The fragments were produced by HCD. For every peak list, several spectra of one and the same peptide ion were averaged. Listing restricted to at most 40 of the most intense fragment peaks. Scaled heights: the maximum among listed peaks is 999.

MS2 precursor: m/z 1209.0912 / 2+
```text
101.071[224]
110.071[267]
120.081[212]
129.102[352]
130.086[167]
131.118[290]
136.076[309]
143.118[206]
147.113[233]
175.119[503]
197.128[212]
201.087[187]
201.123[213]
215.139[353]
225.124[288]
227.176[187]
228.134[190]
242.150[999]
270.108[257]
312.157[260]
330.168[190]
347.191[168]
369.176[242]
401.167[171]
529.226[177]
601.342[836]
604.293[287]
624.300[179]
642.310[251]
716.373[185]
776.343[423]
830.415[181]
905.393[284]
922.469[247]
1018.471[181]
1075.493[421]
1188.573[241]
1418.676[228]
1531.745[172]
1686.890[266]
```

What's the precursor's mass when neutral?
In daltons, 2416.168, from (m/z − 1.00728) × 2.

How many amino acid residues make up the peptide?
The peptide is 22 residues long.

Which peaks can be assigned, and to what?
y1 +K	147.113
y3 +AE	347.191
y5 +EQ	604.293
y7 +GD	776.343
y8 +E	905.393
y9 +L	1018.471
y10 +G	1075.493
y11 +L	1188.573
y13 +TE	1418.676
y14 +L	1531.745
b2 +IQ	242.150
b6	642.310
y1-H2O	129.102
y1-NH3	130.086
y3-NH3	330.168
b2-NH3	225.124
b6-H2O	624.300
int LT-H2O	197.128
int AE	201.087
int LT	215.139
int QV	228.134
int VDGE	401.167
Q immonium	101.071

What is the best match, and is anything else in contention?
IQVDGELMLTELGLEGDEQAEK - near certain

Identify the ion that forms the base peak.
m/z 242.150 = b2; the first 2 residues (IQ), charge 1+.

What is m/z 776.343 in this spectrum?
Ion y7 is the peak at m/z 776.343: the last 7 residues (GDEQAEK), charge 1+.